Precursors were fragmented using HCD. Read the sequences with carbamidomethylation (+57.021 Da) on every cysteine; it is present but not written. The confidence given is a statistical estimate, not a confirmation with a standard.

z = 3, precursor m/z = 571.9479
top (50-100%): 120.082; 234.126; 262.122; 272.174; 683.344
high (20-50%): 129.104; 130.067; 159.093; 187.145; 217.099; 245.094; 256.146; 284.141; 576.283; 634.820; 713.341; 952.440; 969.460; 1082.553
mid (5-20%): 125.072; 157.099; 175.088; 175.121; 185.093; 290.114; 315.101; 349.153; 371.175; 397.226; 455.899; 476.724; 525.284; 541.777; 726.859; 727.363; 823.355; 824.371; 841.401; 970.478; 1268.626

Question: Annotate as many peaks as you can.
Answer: Imm-F 120.082 | y1-H2O 129.104 | y2-NH3^2 130.067 | internal SP-CO 157.099 | Imm-W 159.093 | internal SP 185.093 | a2 234.126 | b2-NH3 245.094 | internal PW-CO 256.146 | b2 262.122 | internal PW 284.141 | b3 349.153 | internal SPW 371.175 | internal PWI 397.226 | y11^3 455.899 | y8-NH3^2 476.724 | internal PWIQ 525.284 | y9^2 541.777 | y5 576.283 | y10^2 634.820 | y11^2 683.344 | y6 713.341 | y12^2 726.859 | b6-H2O 727.363 | y7-NH3 824.371 | y7 841.401 | y8-NH3 952.440 | y8 969.460 | y9 1082.553 | y10 1268.626

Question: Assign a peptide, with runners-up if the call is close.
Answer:
1. NFSPWIQQHGGWEK, very high